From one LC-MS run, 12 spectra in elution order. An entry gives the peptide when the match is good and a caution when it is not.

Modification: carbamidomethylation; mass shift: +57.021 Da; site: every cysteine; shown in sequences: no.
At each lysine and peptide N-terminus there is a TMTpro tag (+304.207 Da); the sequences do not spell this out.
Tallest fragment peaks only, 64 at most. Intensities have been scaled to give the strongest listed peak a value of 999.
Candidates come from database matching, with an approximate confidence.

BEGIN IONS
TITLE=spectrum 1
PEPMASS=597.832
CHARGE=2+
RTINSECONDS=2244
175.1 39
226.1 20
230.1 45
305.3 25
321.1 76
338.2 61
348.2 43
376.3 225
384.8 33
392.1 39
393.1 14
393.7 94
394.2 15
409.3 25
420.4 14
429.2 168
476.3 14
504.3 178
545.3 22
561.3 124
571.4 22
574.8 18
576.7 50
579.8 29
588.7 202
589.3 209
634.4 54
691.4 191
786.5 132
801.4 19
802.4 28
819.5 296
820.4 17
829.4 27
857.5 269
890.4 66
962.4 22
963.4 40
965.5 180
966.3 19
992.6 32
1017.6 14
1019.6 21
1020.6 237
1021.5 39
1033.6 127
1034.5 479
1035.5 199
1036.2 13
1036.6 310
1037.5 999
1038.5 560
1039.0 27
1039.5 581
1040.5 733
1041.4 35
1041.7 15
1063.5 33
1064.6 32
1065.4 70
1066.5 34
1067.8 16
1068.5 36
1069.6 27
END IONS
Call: no confident match

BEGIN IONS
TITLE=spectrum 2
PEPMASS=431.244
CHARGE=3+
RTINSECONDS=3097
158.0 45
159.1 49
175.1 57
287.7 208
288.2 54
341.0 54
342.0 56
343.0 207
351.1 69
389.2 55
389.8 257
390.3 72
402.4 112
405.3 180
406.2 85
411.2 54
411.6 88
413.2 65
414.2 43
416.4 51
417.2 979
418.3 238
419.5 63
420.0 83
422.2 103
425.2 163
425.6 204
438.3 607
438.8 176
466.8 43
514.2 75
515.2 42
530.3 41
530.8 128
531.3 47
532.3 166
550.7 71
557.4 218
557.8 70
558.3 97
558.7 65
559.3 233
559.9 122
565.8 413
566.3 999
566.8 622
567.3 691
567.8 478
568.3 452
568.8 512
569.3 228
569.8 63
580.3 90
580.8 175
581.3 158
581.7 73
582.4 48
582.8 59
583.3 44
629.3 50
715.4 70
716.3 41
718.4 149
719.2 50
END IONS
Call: unassigned

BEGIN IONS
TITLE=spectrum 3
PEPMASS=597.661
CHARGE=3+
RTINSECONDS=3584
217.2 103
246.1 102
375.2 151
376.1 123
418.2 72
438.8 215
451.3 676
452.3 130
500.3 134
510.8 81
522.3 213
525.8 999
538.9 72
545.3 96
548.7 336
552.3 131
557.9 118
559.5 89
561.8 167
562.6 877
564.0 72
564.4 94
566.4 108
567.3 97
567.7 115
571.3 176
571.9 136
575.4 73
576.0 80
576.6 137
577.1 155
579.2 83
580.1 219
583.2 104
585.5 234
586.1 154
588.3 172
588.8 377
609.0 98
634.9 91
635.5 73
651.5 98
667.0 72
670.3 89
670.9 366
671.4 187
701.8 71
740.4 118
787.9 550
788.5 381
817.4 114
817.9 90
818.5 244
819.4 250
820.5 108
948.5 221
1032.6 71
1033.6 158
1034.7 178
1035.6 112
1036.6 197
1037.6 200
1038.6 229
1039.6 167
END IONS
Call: none found

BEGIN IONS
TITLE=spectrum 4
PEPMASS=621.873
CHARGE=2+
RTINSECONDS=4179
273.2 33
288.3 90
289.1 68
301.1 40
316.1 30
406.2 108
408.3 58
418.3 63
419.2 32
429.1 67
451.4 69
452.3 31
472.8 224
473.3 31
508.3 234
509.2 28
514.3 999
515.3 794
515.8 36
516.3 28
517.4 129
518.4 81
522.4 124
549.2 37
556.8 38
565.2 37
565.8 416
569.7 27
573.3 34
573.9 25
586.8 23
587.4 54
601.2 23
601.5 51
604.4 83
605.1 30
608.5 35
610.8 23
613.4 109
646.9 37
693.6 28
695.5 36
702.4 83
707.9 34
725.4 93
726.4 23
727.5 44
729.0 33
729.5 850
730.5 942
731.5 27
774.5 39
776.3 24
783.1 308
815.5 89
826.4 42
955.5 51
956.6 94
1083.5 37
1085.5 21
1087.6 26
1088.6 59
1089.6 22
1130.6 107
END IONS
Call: LVPDPELR (prob. 40%)
What each peak is:
m/z 288.3: y(2)
m/z 418.3: b(1)
m/z 514.3: y(4)
m/z 517.4: b(2)
m/z 729.5: b(4)
m/z 955.5: b(6)

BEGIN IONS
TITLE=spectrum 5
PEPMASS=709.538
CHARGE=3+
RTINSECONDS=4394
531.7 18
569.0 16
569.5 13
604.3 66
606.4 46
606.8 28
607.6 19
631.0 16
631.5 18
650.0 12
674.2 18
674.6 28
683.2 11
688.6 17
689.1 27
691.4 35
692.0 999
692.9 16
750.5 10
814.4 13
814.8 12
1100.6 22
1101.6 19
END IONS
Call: no confident match

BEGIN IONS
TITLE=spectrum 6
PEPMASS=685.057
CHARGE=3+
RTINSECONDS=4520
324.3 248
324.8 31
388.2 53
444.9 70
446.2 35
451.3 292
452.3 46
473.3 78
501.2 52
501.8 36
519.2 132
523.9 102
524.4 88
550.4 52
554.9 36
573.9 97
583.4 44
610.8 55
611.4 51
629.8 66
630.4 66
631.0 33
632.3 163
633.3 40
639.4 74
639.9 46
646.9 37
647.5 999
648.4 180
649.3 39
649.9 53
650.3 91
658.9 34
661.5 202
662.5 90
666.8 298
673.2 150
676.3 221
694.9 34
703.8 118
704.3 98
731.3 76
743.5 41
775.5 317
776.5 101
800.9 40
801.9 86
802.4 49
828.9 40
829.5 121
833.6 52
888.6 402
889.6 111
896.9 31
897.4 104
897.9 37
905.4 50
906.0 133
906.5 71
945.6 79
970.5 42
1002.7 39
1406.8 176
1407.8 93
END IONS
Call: MLLLLSTSDTDLLSAR (prob. 30%)
What each peak is:
m/z 446.2: y(4)
m/z 583.4: y(11)++
m/z 775.5: y(7)
m/z 776.5: y(7) 13C
m/z 888.6: b(5)
m/z 889.6: b(5) 13C

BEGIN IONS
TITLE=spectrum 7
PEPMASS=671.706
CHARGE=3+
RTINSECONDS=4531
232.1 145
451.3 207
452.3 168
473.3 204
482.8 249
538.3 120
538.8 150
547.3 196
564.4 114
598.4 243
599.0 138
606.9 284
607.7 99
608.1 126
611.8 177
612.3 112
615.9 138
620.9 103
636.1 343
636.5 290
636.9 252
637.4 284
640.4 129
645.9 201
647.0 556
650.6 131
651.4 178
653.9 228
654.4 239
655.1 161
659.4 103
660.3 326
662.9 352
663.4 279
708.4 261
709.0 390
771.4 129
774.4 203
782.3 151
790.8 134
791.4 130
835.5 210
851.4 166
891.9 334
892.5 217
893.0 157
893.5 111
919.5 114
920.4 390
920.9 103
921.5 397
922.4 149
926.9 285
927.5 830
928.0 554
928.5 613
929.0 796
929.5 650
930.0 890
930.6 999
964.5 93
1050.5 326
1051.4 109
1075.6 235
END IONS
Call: unidentified

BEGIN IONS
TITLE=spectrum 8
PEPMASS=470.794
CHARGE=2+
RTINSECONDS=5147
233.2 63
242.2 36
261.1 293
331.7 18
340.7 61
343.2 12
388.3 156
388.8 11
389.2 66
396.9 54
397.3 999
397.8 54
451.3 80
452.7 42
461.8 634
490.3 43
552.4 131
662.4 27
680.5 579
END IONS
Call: unidentified

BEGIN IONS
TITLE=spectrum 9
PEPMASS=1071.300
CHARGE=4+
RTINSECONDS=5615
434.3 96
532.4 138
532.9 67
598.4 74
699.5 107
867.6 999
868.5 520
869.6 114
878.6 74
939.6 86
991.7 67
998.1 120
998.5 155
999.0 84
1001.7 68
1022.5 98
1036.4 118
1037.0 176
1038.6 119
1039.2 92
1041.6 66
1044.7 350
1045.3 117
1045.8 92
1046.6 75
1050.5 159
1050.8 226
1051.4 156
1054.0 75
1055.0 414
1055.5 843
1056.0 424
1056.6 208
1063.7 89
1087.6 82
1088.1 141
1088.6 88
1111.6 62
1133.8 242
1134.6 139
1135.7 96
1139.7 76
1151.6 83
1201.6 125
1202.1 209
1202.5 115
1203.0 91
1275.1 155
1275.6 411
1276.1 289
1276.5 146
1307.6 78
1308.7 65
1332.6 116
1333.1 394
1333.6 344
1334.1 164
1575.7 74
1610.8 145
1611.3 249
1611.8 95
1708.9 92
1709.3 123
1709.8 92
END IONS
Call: LAENELAESFEDADRNPPVFDPATNTAPVPATFK (prob. 90%)
What each peak is:
m/z 434.3: y(1)-NH3 or y(5)++
m/z 532.4: y(7)++
m/z 598.4: y(2)
m/z 699.5: y(3)
m/z 867.6: y(5)
m/z 868.5: y(5) 13C
m/z 998.5: b(15)++
m/z 1037.0: y(26)+++
m/z 1039.2: y(17)++
m/z 1055.0: b(16)++
m/z 1063.7: y(7)
m/z 1088.1: y(18)++
m/z 1201.6: b(19)++
m/z 1275.6: b(20)++
m/z 1333.1: b(21)++

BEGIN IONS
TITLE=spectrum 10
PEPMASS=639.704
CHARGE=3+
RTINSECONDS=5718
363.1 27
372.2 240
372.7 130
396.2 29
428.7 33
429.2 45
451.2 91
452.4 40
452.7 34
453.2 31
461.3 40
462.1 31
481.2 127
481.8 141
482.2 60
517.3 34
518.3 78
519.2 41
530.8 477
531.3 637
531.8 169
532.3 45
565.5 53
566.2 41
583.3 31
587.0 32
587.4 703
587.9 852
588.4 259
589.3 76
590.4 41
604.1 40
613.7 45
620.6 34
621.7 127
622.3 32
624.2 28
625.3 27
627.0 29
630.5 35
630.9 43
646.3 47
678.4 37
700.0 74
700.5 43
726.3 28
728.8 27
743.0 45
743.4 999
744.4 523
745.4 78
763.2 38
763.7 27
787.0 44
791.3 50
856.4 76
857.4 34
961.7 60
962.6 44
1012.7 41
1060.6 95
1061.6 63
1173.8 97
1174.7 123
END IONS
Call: unassigned

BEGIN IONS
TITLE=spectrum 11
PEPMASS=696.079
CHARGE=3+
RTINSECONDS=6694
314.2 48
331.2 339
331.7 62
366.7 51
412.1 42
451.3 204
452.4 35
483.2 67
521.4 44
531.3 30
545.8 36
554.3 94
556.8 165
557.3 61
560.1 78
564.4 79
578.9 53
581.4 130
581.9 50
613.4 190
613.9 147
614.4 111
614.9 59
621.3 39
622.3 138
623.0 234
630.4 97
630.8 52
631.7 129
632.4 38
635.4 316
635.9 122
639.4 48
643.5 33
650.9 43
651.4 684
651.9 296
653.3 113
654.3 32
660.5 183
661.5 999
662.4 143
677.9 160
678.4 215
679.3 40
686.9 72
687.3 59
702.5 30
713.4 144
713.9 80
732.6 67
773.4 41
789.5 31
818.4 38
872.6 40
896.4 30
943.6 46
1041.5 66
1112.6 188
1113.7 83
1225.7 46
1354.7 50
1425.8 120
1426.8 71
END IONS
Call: no reliable match

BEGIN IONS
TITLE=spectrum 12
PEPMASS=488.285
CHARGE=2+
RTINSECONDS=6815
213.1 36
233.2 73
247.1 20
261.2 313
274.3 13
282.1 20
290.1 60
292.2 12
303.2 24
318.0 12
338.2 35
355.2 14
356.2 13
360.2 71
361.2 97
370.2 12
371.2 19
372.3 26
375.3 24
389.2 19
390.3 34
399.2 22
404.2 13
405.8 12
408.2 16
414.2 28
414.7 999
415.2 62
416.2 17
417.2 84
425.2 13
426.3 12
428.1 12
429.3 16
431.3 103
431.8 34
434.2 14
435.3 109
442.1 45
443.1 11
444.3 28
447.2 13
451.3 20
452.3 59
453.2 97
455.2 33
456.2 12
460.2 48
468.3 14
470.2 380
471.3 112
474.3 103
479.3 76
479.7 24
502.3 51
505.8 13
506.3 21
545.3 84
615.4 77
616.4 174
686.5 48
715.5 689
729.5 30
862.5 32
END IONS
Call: unknown

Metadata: The sample analysed here came from Streptomyces formicae. Sample conditions: material: whole-cell biomass; medium: SFM agar; time: 5 days growth. Cleavage enzyme: trypsin. Fragmentation was carried out by CID, with Orbitrap Eclipse as the instrument. Expect fragment mass errors of up to 0.5 m/z.